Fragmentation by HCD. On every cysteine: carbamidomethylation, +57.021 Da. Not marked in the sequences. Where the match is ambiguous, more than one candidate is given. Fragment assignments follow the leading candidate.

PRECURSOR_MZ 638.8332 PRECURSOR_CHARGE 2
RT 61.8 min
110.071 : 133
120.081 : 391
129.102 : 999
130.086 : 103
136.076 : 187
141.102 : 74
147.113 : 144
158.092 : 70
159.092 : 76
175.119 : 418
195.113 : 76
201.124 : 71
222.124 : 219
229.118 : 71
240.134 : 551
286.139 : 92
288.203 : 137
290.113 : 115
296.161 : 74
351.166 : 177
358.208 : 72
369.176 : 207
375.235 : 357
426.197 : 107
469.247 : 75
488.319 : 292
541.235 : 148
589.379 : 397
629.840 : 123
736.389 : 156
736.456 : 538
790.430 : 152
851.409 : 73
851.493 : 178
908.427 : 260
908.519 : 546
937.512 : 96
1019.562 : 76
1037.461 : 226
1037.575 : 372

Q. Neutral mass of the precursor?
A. Multiplying (m/z − 1.00728) by 2 gives a neutral mass of 1275.652 Da.

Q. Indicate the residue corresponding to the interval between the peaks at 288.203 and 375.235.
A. For a gap of 87.032, the match is serine (S), with residue mass 87.032.

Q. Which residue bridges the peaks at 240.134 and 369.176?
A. Spacing 129.042 -> glutamate (E), residue mass 129.043.

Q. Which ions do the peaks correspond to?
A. y1 at 175.119 | y2 at 288.203 | y3 at 375.235 | y4 at 488.319 | b2 at 240.134 | b3 at 369.176 | b4 at 426.197 | y1-NH3 at 158.092 | y3-NH3 at 358.208 | b2-H2O at 222.124 | b3-H2O at 351.166 | immonium F at 120.081

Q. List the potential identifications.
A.
  [Gln->pyro-Glu]-QKEGDFTLSLR (prob. 99%)